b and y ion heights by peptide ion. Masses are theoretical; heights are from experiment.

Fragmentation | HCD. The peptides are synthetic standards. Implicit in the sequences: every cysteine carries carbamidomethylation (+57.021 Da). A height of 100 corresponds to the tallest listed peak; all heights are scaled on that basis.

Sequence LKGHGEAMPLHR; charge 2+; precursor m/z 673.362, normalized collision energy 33
175.119 <28.8> (y1)
242.186 <5.7> (b2)
312.178 <6.6> (y2)
436.267 <11.6> (b4)
493.288 <4.9> (b5)
522.315 <43.8> (y4)
524.261 <49.1> (y9++)
552.772 <58.0> (y10++)
616.819 <47.8> (y11++)
622.331 <6.6> (b6)
653.355 <16.8> (y5)
693.368 <7.0> (b7)
724.392 <31.0> (y6)
824.408 <12.4> (b8)
853.435 <18.6> (y7)
910.456 <100.0> (y8)
1047.515 <11.4> (y9)
1104.537 <49.7> (y10)
1171.604 <8.0> (b11)

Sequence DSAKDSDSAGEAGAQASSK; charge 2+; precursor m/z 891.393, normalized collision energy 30
147.113 <18.9> (y1)
234.145 <37.6> (y2)
321.177 <33.1> (y3)
392.214 <41.6> (y4)
402.198 <31.6> (b4)
517.225 <88.3> (b5)
520.273 <32.6> (y5)
591.310 <24.3> (y6)
604.257 <28.1> (b6)
648.331 <56.2> (y7)
719.284 <40.4> (b7)
754.845 <70.1> (y16++)
790.363 <66.4> (y17++)
833.879 <50.1> (y18++)
905.432 <80.7> (y10)
976.469 <30.5> (y11)
1063.501 <100.0> (y12)
1265.560 <45.4> (y14)
1380.587 <75.4> (y15)

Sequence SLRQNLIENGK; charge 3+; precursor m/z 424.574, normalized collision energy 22
147.113 <7.1> (y1)
201.123 <6.7> (b2)
204.134 <4.9> (y2)
280.656 <6.3> (y5++)
300.167 <10.3> (b5++)
318.177 <12.4> (y3)
337.198 <3.3> (y6++)
356.709 <27.3> (b6++)
447.220 <72.8> (y4)
485.283 <6.0> (b4)
536.299 <37.8> (y9++)
560.304 <100.0> (y5)
563.304 <4.8> (b10++)
592.841 <5.6> (y10++)
599.326 <46.0> (b5)
673.388 <8.1> (y6)
712.410 <32.0> (b6)

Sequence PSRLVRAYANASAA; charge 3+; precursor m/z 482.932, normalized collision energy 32
161.092 <41.0> (y2)
248.124 <1.4> (y3)
341.193 <2.3> (b3)
472.277 <8.1> (b8++)
507.796 <25.4> (b9++)
564.817 <96.6> (b10++)
600.336 <61.5> (b11++)
643.852 <100.0> (b12++)
679.370 <36.4> (b13++)